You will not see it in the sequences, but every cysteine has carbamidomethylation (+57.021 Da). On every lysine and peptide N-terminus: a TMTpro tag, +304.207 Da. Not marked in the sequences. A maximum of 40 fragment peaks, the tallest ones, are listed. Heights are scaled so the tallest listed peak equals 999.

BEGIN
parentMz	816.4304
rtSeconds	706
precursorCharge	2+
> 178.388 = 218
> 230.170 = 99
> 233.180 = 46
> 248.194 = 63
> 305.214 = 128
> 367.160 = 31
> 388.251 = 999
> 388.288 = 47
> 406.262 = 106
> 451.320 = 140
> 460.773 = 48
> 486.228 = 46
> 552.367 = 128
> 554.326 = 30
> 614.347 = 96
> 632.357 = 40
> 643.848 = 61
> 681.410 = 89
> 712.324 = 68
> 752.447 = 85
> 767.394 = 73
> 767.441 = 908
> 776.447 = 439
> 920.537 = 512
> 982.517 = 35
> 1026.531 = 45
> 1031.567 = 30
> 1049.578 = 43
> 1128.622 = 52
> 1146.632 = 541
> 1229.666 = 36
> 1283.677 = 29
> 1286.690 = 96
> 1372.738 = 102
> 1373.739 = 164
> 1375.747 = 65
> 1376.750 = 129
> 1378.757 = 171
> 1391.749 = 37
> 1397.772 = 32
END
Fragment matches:
451.320 y1
552.367 y2
681.410 y3
752.447 y4
920.537 y6
460.773 y6²⁺
1049.578 y7
1146.632 y8
486.228 b1
712.324 b3
1031.567 y7-H2O
1128.622 y8-H2O
614.347 b3-H3PO4
982.517 b7-H3PO4
767.441 precursor-H3PO4²⁺
305.214 intact tag
Assignment: T[Phospho]PEPAAETK, 0.99
Calculated mass: 1630.8464 Da; Precursor mass error: -0.1 ppm; Share of listed intensity explained: 48%; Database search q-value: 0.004; Protein match: Msx2-interacting protein (Spen, Q62504); Location: 1634-1642; Taxon: Mus musculus; Order not fixed by the main ion series: P4-A5

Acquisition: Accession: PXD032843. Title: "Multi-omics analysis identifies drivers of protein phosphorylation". The sample is from Mus musculus. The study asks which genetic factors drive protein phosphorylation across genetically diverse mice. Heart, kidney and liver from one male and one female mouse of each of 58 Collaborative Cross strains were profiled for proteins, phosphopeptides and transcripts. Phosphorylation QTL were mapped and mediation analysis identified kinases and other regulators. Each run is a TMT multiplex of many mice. Sample details: strain: Collaborative Cross strains (mixed in multiplex); material: kidney; treatment: fasted 6 hours; extract: Fe-NTA phosphopeptide enrichment; multiplexed samples: male and female mice of 58 Collaborative Cross strains plus pooled reference. Digestion protease: Lys-C. MS2 fragmentation method: HCD.